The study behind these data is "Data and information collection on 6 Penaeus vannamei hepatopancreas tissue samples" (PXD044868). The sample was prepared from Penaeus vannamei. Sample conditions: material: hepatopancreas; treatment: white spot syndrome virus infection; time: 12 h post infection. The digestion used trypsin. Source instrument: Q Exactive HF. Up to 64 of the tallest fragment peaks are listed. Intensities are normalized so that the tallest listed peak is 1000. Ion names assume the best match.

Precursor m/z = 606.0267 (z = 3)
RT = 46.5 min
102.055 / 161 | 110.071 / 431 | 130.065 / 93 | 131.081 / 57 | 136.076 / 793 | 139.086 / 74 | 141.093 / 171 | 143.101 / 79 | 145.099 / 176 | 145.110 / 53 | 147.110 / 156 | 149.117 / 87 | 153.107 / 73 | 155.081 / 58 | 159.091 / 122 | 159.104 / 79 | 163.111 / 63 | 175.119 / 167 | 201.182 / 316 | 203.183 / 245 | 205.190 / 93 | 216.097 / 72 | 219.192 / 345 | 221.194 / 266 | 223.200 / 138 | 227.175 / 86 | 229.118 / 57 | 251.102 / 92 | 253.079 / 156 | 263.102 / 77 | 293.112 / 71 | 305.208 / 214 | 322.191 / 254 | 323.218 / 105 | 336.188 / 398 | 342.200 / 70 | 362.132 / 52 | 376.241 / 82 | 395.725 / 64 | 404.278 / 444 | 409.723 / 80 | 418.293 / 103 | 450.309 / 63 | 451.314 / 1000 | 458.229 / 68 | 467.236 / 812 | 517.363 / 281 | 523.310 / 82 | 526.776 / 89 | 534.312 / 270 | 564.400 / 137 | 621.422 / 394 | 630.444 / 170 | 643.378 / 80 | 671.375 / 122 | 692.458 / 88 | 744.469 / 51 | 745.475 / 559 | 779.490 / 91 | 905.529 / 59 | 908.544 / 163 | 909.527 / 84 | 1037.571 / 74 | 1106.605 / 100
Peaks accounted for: [(451.314, "y1"), (564.400, "y2"), (621.422, "y3"), (692.458, "y4"), (779.490, "y5"), (404.278, "b1"), (517.363, "b2"), (630.444, "b3"), (745.475, "b4"), (908.544, "b5"), (1037.571, "b6"), (1106.605, "b7-H2O"), (216.097, "SAG internal"), (342.200, "LLD internal"), (102.055, "imm E"), (136.076, "imm Y")]
Leading candidate: (+304.21)-VLLDYESAGLK(+304.21) 0.99
Modified residues: an iTRAQ 8-plex tag on the N-terminus and an iTRAQ 8-plex tag on K11; Molecular formula: C69[13C]14H138N18[15N]2O24; Calculated mass: 1815.0603 Da; Precursor mass error: -1.1 ppm; Intensity explained: 40%; Backbone bonds with an ion: 10 of 10; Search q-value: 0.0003; Protein match: Putative regucalcin-like (C7M84_013349, A0A3R7M6K0); Position in protein: 181-191; Species: Penaeus vannamei; Observed mass: 1815.058 Da